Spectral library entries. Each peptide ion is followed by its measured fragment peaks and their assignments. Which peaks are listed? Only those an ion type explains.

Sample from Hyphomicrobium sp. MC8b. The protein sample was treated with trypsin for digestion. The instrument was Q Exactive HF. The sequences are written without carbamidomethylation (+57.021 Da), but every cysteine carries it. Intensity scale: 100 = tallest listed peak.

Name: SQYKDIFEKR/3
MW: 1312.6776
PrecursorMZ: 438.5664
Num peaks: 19
120.081 100 immonium F
136.076 42 immonium Y
175.119 87 y1
199.071 8 b2-17
216.098 36 b2
244.130 14 int(KD)
286.187 8 y2-17
290.165 6 y4^2
292.165 7 int(YK)
303.214 86 y2
346.709 6 y5^2
407.191 18 int(YKD)
415.228 8 y3-17
432.256 48 y3
579.325 63 y4
622.287 11 b5
692.408 40 y5
807.436 74 y6
935.534 6 y7
Confidence: 99%

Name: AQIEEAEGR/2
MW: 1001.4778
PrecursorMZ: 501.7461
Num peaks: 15
84.045 11 immonium E-18
86.097 54 immonium L/I
112.087 11 immonium R-17
158.092 8 y1-17
175.119 46 y1
183.077 67 b2-17
200.103 100 b2
215.114 9 y2-17
215.138 7 int(IE-28)
232.140 48 y2
243.132 12 int(IE)
432.220 29 y4
561.260 28 y5
690.306 51 y6
803.389 53 y7
Confidence: 99%